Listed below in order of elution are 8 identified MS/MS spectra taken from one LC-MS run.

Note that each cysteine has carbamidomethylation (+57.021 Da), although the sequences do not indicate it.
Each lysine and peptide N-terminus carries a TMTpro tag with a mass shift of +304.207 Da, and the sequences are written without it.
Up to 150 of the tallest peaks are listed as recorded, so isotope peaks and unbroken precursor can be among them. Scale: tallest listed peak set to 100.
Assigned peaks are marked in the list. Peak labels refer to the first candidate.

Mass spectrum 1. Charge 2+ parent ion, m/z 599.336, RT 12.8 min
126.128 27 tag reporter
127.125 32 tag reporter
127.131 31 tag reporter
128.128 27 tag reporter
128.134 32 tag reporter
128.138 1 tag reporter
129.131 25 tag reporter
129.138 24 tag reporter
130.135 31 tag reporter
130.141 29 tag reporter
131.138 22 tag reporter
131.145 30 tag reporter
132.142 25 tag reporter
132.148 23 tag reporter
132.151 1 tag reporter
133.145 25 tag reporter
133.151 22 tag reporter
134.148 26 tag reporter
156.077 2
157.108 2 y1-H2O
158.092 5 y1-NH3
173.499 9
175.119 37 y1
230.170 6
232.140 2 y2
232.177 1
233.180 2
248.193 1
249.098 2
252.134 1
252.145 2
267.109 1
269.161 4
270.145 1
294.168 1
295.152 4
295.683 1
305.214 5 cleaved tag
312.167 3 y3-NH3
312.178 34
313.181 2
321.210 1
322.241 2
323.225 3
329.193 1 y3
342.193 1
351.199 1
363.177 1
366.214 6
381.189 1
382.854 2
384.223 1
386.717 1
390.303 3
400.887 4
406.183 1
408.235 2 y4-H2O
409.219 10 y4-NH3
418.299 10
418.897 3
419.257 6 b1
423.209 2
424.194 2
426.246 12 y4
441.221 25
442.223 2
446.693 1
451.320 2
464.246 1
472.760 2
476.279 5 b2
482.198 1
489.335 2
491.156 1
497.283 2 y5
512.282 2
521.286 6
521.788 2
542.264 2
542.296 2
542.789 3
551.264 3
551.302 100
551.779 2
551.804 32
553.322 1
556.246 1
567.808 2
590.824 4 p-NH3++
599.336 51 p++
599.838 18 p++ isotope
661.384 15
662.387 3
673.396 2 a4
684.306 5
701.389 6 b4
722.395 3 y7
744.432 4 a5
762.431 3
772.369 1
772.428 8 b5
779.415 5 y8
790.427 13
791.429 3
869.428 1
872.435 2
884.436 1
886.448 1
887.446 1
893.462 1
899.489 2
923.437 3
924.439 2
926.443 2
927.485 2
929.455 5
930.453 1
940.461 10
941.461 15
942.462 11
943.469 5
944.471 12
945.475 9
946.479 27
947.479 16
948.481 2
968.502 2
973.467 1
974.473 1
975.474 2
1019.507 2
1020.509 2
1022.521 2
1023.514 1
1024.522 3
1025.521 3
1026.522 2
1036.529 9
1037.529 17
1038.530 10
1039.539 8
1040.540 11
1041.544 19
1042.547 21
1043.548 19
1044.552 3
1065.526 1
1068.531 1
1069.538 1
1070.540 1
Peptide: NGPQAPPGR (prob. 0.99)
Chemical formula: C45[13C]7H85N15[15N]2O15
Explained intensity: 50%
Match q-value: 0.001
Observed mass: 1196.657 Da

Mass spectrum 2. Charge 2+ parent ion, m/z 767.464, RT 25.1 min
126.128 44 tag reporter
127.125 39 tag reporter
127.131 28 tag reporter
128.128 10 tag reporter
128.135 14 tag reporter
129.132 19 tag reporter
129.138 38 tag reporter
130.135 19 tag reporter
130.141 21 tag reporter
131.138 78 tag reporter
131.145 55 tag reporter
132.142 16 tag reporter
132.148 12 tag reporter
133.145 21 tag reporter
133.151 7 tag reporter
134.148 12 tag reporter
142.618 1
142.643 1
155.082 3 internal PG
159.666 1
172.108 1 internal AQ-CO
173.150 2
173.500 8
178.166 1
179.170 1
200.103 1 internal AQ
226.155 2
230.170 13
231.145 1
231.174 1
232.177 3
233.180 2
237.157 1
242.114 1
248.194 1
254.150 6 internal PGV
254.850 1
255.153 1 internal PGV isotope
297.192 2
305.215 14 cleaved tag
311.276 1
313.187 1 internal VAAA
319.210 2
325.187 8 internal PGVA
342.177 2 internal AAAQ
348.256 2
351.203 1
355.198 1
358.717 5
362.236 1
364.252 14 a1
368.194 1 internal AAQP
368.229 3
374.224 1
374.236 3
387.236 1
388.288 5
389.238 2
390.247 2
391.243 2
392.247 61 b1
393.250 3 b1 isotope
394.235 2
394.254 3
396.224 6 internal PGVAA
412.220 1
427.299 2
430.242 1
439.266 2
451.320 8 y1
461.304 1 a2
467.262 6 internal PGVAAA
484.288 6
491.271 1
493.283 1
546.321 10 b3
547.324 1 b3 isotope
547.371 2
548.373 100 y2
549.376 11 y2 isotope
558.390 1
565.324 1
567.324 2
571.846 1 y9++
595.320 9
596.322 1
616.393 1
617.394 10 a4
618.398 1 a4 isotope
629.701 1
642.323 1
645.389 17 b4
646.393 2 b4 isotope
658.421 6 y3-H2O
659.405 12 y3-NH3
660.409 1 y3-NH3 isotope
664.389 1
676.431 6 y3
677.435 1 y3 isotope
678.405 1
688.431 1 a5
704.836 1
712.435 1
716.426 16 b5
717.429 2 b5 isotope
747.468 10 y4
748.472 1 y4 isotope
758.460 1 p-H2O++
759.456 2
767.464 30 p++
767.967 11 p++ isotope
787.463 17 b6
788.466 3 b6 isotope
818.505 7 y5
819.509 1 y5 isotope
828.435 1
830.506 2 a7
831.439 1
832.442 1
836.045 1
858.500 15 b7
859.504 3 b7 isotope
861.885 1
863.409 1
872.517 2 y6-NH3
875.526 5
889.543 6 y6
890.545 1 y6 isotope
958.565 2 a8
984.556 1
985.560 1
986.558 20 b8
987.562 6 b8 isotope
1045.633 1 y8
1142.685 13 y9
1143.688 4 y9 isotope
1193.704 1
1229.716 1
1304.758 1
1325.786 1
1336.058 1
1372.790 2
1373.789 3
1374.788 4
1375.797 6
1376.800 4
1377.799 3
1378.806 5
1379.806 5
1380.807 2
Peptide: SPGVAAAQPK (prob. 0.99)
Chemical formula: C56[13C]14H118N14[15N]4O19
Explained intensity: 85%
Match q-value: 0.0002
Observed mass: 1532.913 Da

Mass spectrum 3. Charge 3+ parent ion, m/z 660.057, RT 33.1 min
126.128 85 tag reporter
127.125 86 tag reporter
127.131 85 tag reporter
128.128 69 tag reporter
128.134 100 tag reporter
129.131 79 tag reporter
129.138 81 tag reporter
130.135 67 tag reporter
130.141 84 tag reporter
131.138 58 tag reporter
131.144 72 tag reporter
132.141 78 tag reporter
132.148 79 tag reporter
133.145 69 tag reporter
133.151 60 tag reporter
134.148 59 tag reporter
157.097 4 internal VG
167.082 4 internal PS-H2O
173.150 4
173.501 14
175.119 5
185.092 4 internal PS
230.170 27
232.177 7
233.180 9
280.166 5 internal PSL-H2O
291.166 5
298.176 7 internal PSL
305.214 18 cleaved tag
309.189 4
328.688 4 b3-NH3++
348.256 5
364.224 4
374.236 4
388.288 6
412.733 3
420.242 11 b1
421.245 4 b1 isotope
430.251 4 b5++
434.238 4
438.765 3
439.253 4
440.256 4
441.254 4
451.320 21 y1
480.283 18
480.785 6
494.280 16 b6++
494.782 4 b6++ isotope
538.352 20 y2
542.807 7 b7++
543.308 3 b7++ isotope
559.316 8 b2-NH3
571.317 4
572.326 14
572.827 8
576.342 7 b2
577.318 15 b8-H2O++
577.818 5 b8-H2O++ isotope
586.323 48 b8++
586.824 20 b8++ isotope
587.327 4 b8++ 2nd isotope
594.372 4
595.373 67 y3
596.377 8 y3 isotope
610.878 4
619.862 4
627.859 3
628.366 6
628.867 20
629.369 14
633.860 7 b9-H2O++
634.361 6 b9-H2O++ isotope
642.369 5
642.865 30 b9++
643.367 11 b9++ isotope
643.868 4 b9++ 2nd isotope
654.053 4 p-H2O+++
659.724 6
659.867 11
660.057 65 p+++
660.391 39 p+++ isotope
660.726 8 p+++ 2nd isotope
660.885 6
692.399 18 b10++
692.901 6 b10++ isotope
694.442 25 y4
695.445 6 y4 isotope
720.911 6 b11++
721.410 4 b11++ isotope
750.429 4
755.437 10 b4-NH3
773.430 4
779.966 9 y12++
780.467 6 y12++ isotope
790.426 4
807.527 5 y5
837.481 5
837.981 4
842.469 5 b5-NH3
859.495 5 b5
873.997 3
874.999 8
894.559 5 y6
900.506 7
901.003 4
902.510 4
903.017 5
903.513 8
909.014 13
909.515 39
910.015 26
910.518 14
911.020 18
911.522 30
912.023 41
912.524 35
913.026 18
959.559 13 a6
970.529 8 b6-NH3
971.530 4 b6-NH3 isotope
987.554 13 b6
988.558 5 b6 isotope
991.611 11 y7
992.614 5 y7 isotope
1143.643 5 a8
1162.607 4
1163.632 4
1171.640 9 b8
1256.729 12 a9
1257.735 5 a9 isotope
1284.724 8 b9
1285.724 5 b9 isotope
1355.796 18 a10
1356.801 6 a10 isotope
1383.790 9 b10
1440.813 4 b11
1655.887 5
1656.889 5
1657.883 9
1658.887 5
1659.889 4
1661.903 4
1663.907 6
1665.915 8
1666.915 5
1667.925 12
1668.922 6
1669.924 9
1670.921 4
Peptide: DRPVSQPSLVGSK (prob. 0.99)
Chemical formula: C74[13C]14H150N20[15N]4O26
Explained intensity: 75%
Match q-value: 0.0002
Observed mass: 1977.149 Da

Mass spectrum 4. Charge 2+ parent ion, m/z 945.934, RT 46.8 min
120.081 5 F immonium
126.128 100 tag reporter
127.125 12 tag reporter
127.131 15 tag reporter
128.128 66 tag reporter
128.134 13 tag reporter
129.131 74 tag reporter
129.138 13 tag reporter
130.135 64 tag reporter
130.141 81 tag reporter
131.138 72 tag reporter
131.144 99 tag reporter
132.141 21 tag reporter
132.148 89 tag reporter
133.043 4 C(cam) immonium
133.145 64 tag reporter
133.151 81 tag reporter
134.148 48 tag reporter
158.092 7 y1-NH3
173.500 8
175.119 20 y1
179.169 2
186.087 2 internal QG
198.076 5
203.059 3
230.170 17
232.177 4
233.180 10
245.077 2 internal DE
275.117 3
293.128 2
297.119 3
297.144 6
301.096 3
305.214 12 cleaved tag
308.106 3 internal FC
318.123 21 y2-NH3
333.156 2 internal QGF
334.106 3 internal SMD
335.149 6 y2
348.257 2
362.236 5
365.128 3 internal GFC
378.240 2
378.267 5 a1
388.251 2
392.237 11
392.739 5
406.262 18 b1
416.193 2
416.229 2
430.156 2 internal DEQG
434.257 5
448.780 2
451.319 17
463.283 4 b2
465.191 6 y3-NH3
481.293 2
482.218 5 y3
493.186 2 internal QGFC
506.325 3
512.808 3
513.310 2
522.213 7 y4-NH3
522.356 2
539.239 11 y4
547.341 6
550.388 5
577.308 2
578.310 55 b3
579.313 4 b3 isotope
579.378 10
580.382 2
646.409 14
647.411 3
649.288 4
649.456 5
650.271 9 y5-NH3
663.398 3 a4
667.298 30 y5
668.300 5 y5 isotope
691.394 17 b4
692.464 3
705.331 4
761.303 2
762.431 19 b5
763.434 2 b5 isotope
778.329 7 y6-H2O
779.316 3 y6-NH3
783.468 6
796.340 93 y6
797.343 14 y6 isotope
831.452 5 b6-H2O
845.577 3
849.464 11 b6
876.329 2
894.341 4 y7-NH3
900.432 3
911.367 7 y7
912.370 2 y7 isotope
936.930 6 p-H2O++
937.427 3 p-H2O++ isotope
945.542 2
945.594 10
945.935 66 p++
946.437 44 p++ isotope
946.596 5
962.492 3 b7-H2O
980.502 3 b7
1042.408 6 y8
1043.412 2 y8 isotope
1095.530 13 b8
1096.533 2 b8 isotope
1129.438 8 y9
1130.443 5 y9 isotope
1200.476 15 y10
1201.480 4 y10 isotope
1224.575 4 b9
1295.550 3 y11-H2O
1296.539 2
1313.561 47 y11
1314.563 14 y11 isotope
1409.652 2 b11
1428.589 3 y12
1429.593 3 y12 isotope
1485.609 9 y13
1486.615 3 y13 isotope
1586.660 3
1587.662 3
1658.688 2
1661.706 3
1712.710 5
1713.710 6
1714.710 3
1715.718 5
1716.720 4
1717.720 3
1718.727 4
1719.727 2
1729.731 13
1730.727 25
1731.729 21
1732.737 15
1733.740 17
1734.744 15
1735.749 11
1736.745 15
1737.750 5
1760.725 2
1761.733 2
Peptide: TGDIASMDEQGFCR (prob. 0.99)
Chemical formula: C71[13C]7H124N20[15N]2O28S2
Explained intensity: 80%
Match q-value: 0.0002
Observed mass: 1889.853 Da

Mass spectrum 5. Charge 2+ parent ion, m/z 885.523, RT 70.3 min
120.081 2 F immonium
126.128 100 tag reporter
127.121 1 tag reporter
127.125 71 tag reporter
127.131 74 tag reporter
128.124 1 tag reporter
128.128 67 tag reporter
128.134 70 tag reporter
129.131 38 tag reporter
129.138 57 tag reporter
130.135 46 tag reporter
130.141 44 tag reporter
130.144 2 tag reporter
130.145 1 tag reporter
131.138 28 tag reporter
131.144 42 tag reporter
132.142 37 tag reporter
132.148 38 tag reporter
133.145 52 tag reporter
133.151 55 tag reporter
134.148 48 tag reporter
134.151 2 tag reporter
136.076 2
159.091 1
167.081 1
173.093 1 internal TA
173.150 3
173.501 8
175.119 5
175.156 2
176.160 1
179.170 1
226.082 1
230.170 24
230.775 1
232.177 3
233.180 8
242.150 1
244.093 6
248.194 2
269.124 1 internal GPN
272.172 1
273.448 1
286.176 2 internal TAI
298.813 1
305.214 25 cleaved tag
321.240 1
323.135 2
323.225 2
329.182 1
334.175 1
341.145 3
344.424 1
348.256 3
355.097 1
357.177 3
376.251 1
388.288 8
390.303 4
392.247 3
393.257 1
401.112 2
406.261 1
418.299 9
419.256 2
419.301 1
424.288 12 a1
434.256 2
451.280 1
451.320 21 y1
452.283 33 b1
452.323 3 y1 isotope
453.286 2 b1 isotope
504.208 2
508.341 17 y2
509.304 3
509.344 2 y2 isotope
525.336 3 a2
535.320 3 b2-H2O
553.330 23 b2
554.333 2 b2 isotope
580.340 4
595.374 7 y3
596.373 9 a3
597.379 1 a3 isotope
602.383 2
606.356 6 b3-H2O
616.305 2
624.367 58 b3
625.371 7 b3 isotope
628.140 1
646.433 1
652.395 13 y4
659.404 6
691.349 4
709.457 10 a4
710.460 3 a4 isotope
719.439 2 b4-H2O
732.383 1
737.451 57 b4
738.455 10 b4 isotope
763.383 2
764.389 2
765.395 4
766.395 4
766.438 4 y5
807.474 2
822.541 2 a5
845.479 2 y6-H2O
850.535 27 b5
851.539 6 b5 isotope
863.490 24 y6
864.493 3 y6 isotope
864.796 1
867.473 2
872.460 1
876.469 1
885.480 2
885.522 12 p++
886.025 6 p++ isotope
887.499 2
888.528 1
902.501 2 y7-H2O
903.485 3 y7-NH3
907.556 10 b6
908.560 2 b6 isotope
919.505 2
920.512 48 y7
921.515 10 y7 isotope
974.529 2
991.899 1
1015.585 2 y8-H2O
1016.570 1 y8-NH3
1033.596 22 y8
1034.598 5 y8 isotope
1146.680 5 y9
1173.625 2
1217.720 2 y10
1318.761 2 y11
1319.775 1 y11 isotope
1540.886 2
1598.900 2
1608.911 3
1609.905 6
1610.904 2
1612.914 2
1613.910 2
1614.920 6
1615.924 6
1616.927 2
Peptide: FTAIIGPNGSGK (prob. 0.99)
Chemical formula: C68[13C]14H134N16[15N]4O22
Explained intensity: 86%
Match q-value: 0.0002
Observed mass: 1769.031 Da

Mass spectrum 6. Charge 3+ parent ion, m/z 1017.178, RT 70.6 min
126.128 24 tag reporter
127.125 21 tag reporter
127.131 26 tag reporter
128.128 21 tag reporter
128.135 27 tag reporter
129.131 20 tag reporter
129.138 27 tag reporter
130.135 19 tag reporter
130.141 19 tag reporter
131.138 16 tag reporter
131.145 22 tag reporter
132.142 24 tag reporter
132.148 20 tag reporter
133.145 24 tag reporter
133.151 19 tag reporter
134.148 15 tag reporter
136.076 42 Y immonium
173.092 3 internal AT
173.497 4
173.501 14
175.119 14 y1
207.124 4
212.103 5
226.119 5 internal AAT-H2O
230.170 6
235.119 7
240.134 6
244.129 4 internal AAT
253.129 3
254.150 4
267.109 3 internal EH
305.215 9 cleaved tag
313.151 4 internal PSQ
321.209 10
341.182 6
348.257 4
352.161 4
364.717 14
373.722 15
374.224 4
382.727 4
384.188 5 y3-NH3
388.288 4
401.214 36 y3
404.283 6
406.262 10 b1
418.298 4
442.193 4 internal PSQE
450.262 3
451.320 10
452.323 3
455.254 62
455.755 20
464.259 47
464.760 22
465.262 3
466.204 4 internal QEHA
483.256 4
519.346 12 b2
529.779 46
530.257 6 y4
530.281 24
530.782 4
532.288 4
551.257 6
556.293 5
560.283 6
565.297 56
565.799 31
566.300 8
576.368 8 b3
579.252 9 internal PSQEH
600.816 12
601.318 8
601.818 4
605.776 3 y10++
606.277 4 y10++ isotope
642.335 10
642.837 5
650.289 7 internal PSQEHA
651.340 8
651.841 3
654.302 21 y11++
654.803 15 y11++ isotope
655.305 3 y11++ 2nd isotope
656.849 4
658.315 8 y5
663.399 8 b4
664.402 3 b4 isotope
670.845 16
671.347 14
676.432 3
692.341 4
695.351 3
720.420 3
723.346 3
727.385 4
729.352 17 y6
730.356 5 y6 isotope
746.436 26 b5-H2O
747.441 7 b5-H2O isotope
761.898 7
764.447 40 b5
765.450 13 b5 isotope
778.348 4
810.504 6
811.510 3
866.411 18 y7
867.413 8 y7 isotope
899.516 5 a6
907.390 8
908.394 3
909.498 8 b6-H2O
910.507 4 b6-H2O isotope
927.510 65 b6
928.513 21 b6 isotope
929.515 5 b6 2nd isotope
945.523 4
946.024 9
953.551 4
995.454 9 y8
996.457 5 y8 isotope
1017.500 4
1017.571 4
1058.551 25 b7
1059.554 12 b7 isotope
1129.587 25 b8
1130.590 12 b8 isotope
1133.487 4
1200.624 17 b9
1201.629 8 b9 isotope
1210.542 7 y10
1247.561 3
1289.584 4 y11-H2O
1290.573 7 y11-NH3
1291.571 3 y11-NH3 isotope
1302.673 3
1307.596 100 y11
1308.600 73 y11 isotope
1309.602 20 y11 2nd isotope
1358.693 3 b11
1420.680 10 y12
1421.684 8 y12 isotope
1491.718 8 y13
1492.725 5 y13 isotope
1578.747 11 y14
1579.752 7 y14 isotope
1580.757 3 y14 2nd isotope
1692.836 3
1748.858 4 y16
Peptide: TIGSTYMAATGLSAIPSQEHAQEPER (prob. 0.99)
Chemical formula: C124[13C]7H210N34[15N]2O45S
Explained intensity: 65%
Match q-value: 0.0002
Observed mass: 3048.512 Da

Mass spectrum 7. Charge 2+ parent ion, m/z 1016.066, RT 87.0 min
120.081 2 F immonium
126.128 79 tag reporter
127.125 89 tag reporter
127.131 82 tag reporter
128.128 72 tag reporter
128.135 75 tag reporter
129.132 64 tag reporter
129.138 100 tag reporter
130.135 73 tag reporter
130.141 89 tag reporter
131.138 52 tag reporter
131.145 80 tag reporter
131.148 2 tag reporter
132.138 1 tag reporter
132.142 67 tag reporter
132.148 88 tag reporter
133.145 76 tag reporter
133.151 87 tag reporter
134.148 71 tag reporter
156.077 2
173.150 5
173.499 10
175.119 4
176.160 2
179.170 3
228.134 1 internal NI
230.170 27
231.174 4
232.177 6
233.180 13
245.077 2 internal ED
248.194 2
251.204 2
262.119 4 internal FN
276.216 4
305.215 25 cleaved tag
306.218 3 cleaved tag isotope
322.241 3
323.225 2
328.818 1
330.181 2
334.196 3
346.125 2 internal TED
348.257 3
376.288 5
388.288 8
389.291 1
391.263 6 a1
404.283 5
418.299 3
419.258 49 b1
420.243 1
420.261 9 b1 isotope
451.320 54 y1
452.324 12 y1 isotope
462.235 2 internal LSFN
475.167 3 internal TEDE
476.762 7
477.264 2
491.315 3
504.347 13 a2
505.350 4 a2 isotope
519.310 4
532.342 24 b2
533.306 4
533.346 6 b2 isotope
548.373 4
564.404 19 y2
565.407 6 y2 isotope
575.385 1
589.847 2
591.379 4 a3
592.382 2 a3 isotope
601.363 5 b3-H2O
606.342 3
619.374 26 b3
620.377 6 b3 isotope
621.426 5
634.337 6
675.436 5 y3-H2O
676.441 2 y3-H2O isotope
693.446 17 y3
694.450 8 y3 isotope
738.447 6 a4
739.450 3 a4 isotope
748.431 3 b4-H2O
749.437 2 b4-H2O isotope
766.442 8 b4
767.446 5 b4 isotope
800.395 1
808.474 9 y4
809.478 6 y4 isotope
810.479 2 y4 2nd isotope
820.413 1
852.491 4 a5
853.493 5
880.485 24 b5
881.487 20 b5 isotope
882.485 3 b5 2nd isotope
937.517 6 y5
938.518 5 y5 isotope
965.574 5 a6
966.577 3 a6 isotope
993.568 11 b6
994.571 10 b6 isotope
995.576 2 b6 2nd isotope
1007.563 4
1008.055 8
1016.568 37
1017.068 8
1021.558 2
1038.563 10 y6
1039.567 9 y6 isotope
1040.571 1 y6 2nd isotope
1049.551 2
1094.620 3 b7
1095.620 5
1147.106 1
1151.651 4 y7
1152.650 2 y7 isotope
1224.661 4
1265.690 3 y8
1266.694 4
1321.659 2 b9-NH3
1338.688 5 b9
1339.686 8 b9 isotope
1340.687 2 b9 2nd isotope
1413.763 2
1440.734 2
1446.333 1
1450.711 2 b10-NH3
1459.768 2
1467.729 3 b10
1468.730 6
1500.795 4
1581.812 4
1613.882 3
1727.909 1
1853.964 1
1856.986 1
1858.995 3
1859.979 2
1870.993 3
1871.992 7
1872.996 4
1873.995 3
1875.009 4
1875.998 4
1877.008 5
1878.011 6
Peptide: NLSFNITEDELK (prob. 0.99)
Chemical formula: C78[13C]14H149N17[15N]4O29
Explained intensity: 85%
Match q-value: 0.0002
Observed mass: 2030.117 Da

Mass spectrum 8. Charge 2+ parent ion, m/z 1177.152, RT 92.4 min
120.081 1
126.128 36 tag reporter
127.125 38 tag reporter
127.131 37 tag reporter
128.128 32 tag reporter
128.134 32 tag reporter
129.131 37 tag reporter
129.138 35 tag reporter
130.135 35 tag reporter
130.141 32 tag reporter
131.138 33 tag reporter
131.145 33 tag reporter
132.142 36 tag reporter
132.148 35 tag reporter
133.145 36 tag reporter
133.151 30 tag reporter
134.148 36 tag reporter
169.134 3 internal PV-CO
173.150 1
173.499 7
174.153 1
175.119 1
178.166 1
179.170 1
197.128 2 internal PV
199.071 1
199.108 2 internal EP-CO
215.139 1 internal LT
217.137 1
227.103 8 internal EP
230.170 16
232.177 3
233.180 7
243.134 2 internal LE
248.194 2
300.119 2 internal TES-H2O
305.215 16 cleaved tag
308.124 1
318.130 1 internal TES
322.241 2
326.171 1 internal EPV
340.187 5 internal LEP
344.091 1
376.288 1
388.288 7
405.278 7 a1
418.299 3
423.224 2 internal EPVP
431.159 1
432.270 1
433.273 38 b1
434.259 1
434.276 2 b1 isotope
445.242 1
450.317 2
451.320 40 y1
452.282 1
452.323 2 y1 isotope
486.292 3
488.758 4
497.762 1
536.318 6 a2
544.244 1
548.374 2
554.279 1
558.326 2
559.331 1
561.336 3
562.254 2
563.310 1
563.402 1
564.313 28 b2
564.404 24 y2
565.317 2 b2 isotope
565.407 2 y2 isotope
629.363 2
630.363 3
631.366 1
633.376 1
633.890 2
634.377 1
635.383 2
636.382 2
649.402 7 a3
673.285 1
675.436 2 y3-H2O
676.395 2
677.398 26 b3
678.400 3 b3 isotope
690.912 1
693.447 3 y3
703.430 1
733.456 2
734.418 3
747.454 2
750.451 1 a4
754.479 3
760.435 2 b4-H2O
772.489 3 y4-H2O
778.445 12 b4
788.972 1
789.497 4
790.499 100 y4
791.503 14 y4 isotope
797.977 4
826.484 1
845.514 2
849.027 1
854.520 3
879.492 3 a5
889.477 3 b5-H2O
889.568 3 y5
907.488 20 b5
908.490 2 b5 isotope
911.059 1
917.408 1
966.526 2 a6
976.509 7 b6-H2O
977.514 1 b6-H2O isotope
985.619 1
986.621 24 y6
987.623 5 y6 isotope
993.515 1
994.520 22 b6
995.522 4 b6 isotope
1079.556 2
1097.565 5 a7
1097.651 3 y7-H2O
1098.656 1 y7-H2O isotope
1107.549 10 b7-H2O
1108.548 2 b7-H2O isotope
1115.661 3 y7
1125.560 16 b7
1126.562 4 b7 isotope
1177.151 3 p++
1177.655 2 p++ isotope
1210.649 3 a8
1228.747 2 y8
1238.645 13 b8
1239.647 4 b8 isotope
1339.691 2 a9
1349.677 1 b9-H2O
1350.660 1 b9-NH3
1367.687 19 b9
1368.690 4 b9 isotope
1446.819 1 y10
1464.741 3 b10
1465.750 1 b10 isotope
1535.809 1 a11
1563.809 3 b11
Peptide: QMLTESMLEPVPELK (prob. 0.99)
Chemical formula: C92[13C]14H179N19[15N]4O31S2
Explained intensity: 89%
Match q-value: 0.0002
Observed mass: 2352.289 Da

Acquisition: The specimen is from Rattus norvegicus. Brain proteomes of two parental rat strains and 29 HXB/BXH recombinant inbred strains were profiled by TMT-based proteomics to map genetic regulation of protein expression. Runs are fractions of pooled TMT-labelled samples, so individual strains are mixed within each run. The protein sample was treated with trypsin for digestion. How were the spectra acquired? On Orbitrap Fusion, using HCD.